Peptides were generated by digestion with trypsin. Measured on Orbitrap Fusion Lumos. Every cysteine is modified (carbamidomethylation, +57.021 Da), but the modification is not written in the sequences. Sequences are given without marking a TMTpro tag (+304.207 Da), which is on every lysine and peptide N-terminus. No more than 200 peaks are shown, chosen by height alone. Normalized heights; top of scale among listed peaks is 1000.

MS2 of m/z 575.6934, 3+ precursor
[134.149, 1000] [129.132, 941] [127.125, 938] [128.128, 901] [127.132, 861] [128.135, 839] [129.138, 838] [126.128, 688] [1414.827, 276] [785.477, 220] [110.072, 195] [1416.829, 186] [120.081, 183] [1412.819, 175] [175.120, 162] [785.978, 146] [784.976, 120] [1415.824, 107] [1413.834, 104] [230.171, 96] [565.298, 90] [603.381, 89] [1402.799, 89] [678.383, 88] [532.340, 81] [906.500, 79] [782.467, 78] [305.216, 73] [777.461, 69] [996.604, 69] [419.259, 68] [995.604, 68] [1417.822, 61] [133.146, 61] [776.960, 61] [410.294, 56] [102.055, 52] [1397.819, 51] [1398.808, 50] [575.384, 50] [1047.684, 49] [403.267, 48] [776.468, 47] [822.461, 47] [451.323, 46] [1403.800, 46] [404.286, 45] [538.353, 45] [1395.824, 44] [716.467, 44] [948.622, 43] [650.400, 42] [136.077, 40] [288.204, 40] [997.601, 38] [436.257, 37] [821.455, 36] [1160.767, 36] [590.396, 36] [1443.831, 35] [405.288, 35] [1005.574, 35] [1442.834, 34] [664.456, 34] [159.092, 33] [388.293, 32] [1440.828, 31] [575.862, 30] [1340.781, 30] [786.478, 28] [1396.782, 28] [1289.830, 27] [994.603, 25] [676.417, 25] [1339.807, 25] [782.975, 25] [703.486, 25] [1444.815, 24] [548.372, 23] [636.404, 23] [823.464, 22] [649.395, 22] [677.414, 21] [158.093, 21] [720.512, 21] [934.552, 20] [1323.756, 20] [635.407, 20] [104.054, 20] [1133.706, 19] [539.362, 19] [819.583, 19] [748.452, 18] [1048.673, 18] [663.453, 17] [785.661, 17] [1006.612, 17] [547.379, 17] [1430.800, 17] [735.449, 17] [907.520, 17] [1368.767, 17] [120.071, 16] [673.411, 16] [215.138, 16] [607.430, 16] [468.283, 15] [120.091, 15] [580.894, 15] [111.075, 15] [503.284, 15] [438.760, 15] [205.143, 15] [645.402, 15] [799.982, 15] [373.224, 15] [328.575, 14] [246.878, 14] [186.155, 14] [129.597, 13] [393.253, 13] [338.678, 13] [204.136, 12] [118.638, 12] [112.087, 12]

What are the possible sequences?
* MELVEVLKR [confident, 99%]

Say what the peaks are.
y1 (175.12); y2 (607.43); y3 (720.51); y4 (819.58); y4++ (410.29); y5 (948.62); y6 (1047.68); y7 (1160.77); y7++ (580.89); y8 (1289.83); y8++ (645.40); b1 (436.26); b2 (565.30); b3 (678.38); b4 (777.46); b5 (906.50); b6 (1005.57); y1-NH3 (158.09); y2-NH3 (590.40); y3-NH3 (703.49); y8-H2O++ (636.40); a3 (650.40); E immonium (102.06); M immonium (104.05); R-NH3 immonium (112.09); intact tag (305.22); tag reporter (126.13); tag reporter (127.13); tag reporter (127.13); tag reporter (128.13); tag reporter (128.14); tag reporter (129.13); tag reporter (129.14); tag reporter (133.15); tag reporter (134.15)

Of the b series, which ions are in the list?
b1, b2, b3, b4, b5 and b6.